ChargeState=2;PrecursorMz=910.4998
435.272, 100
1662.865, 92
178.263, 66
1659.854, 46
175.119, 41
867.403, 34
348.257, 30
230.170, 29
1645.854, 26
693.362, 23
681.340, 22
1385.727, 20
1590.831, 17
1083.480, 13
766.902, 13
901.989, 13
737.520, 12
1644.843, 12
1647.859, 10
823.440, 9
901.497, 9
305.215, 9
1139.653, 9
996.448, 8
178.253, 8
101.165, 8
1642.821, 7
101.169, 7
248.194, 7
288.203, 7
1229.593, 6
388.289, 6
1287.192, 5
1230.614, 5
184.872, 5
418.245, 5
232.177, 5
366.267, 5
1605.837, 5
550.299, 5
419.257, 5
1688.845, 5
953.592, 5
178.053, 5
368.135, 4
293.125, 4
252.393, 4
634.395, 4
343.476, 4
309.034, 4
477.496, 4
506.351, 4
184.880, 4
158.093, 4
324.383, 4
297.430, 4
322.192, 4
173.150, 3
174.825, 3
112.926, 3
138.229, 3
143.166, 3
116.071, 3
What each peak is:
175.12  y1+
288.20  y2+
435.27  y3+
550.30  y4+
681.34  y5+
867.40  y7+
996.45  y8+
1083.48  y9+
737.52  b1+
953.59  b3+
1139.65  b5+
1385.73  b7+
693.36  b7++
766.90  b8++
823.44  b9++
158.09  y1-NH3+
418.25  y3-NH3+
901.50  precursor-H2O++
901.99  precursor-NH3++
305.22  cleaved tag
First choice: [+304.2071]-K[+304.2071]SEGEMDFLR, 0.99
Mods: a TMTpro tag on the N-terminus and a TMTpro tag on K1; Monoisotopic mass: 1818.9795 Da; Intensity explained: 43%; Bonds covered: 8 of 9; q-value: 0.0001; Protein match: Eukaryotic translation initiation factor 3 subunit L (Eif3l, Q8QZY1); Species: Mus musculus; Observed mass: 1818.985 Da

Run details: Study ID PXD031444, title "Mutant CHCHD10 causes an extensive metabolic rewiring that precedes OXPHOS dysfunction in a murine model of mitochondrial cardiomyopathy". The sample under study is from Mus musculus. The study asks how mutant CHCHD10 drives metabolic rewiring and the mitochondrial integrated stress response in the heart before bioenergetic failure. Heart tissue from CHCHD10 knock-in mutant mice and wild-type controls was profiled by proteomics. Proteolysis: trypsin. Instrument: Orbitrap Fusion Lumos, HCD.